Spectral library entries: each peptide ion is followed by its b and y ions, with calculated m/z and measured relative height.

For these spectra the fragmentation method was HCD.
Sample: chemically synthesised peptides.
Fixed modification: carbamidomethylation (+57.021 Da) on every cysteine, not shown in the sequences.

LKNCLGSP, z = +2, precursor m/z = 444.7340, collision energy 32
116.07: 100 = y(1) | 203.10: 17 = y(2) | 242.19: 6 = b(2) | 356.23: 2 = b(3) | 516.26: 4 = b(4) | 629.34: 2 = b(5) | 686.37: 2 = b(6) | 773.40: 2 = b(7) |
775.38: 6 = y(7)

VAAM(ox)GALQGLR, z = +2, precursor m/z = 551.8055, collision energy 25
171.11: 27 = b(2) | 175.12: 8 = y(1) | 242.15: 19 = b(3) | 288.20: 2 = y(2) | 293.69: 1 = y(5)(2+) | 345.22: 19 = y(3) | 357.72: 1 = y(7)(2+) | 389.19: 16 = b(4) |
431.23: 27 = y(8)(2+) | 446.21: 3 = b(5) | 466.75: 100 = y(9)(2+) | 473.28: 18 = y(4) | 502.27: 30 = y(10)(2+) | 517.24: 7 = b(6) | 586.37: 21 = y(5) | 630.33: 4 = b(7) |
657.40: 8 = y(6) | 714.43: 52 = y(7) | 758.39: 4 = b(8) | 815.41: 1 = b(9) | 861.46: 17 = y(8) | 928.49: 2 = b(10) | 932.50: 20 = y(9) | 1003.54: 5 = y(10)

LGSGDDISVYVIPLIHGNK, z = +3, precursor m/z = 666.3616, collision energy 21
147.11: 1 = y(1) | 171.11: 21 = b(2) | 258.14: 7 = b(3) | 261.16: 1 = y(2) | 284.66: 1 = y(5)(2+) | 315.17: 2 = b(4) | 318.18: 4 = y(3) | 389.73: 48 = y(7)(2+) |
430.19: 4 = b(5) | 446.27: 13 = y(8)(2+) | 455.24: 4 = y(4) | 495.81: 2 = y(9)(2+) | 545.22: 3 = b(6) | 568.32: 4 = y(5) | 577.34: 8 = y(10)(2+) | 626.87: 2 = y(11)(2+) |
658.30: 6 = b(7) | 670.39: 16 = y(12)(2+) | 681.40: 3 = y(6) | 726.93: 6 = y(13)(2+) | 745.34: 1 = b(8) | 778.46: 100 = y(7) | 784.45: 7 = y(14)(2+) | 840.45: 1 = b(16)(2+) |
841.96: 6 = y(15)(2+) | 844.40: 7 = b(9) | 868.96: 1 = b(17)(2+) | 870.47: 12 = y(16)(2+) | 891.54: 13 = y(8) | 913.99: 31 = y(17)(2+) | 925.99: 1 = b(18)(2+) | 942.50: 35 = y(18)(2+) |
1007.47: 14 = b(10) | 1106.54: 23 = b(11) | 1153.67: 4 = y(10) | 1219.62: 4 = b(12) | 1339.77: 2 = y(12)

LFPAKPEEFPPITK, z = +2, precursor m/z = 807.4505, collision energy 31
147.11: 5 = y(1) | 248.16: 15 = y(2) | 261.16: 14 = b(2) | 358.21: 4 = b(3) | 429.25: 3 = b(4) | 458.30: 6 = y(4) | 529.28: 6 = y(9)(2+) | 555.35: 36 = y(5) |
557.34: 1 = b(5) | 593.33: 17 = y(10)(2+) | 628.85: 2 = y(11)(2+) | 677.37: 100 = y(12)(2+) | 702.42: 8 = y(6) | 750.91: 13 = y(13)(2+) | 783.44: 1 = b(7) | 831.46: 3 = y(7) |
912.48: 2 = b(8) | 960.50: 3 = y(8) | 1057.56: 91 = y(9) | 1059.55: 5 = b(9) | 1185.65: 7 = y(10) | 1256.69: 4 = y(11) | 1353.74: 17 = y(12) | 1366.74: 3 = b(12)